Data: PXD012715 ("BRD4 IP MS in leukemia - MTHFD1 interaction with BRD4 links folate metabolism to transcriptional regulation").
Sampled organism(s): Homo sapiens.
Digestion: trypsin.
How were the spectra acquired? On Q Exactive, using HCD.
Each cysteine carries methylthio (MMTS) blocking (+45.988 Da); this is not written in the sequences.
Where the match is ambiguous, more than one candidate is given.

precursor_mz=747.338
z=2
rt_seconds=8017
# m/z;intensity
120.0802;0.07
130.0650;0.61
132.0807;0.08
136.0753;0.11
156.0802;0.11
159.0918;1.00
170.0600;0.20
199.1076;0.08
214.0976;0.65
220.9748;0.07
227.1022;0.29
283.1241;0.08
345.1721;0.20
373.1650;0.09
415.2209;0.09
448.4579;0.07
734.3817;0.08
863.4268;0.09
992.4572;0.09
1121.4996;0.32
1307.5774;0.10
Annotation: 136.08 imm Y, 159.09 imm W, 199.11 PE-CO internal, 227.10 PE internal, 345.17 a2, 373.17 b2, 415.22 y4, 734.38 y6, 863.43 y7, 992.46 y8, 1121.50 y9, 1307.58 y10
Assignment: WWEEERYPEGI
Match confidence: almost certain, 99%
Other possibilities: nothing close
Modified residues: none | Formula: C70H92N16O21 | Theoretical neutral mass: 1492.6623 Da | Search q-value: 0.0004 | Organism: Homo sapiens | Neutral mass: 1492.661 Da | Peptide ends: one end was not made by the enzyme | Stretches of unproven order: R6-Y7, P8-I11